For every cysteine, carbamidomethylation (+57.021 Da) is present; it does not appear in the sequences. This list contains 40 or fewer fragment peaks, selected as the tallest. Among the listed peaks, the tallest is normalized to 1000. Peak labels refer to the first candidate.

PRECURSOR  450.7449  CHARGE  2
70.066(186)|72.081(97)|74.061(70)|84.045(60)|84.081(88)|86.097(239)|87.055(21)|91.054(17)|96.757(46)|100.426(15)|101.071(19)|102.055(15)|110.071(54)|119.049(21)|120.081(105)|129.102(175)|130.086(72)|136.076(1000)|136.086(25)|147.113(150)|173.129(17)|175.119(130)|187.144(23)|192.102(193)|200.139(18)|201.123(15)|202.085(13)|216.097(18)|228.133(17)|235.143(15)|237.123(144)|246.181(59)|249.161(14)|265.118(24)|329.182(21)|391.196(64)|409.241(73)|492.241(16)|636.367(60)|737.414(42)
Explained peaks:
- y1, 147.113
- y2, 246.181
- y3, 409.241
- y5, 636.367
- y6, 737.414
- b2, 265.118
- b4, 492.241
- y1-H2O, 129.102
- y1-NH3, 130.086
- a2, 237.123
- internal-NL-CO, 200.139
- internal-TN, 216.097
- internal-NL, 228.133
- internal-TNL, 329.182
- internal-NLY, 391.196
- imm. V, 72.081
- imm. T, 74.061
- imm. K-NH3, 84.081
- imm. L/I, 86.097
- imm. N, 87.055
- imm. Y, 136.076
Proposed sequence: YTNLYVK
Probability correct: 0.99
Modified residues: none; Calculated monoisotopic mass: 899.4753 Da; Explained intensity: 72%; Source protein: Polyadenylate-binding protein (TRIADDRAFT_27786, B3S125); Residues: 199-205; Precursor neutral mass: 899.475 Da; Order not fixed by the main ion series: N3-L4

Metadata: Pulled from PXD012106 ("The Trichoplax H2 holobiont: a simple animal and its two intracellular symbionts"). This sample is of Trichoplax sp. H2 origin. Recorded for this sample: material: whole animals. Digestion protease: trypsin. Acquisition details: instrument Q Exactive, fragmentation HCD.